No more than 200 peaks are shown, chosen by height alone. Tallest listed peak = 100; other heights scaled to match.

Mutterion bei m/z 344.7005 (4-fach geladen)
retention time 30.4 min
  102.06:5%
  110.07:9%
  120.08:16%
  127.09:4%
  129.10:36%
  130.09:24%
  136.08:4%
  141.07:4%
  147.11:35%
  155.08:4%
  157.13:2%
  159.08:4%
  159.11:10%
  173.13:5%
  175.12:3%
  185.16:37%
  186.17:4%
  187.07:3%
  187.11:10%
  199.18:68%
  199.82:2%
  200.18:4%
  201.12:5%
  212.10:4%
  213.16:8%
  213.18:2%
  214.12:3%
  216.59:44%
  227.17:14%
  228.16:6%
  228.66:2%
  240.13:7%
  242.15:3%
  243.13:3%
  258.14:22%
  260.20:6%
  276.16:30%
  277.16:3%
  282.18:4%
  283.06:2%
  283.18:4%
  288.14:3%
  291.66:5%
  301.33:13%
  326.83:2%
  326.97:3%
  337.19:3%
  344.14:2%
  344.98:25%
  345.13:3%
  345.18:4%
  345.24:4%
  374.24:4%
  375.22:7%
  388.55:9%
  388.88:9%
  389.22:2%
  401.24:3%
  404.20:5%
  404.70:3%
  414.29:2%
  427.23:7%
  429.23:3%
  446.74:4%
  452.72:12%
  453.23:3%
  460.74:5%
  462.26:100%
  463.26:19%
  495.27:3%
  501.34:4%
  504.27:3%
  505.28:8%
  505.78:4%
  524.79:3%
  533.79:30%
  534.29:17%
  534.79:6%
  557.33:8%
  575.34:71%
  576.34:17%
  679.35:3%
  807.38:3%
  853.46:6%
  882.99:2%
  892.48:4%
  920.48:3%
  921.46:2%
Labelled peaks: y1+ +K = 147.11, y2+ +L = 260.20, y3++ +G = 159.11, y4+ +G = 374.24, y8+ = 853.46, y8++ = 427.23, y10++ +GV = 505.28, y10+++ = 337.19, y11++ +G = 533.79, y12+++ +P = 388.55, y12++++ = 291.66, b2+ +VI = 213.16, y1-H2O+ = 129.10, y1-NH3+ = 130.09, y11-H2O++ = 524.79, a2+ = 185.16, int. PGG = 212.10, int. GGV = 214.12, immonium H = 110.07, a2+ 13C = 186.17, y12+++ 13C = 388.88, y12+++ 13C2 = 389.22, y10++ 13C = 505.78, y11++ 13C = 534.29, y11++ 13C2 = 534.79
Shortlist:
- VIPGGVADRHGGLK - very high
Formula: C60H102N20O17; Monoisotopic mass: 1374.7732 Da; Precursor mass error: -0.2 ppm; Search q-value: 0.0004; Source protein: Protein lin-7 homolog B (Lin7b, O88951); Protein's organism: Mus musculus; Order not shown by the fragments: V1-I2, G5-V6, A7-H10

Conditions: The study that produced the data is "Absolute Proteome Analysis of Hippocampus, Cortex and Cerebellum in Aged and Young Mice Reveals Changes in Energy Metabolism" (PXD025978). Derived from Mus musculus. Sample details: strain: C57BL/10J; extract: SDS lysate, MED FASP LysC and trypsin digest. enzyme=trypsin. Tandem mass spectra were obtained on Q Exactive HF by means of HCD fragmentation.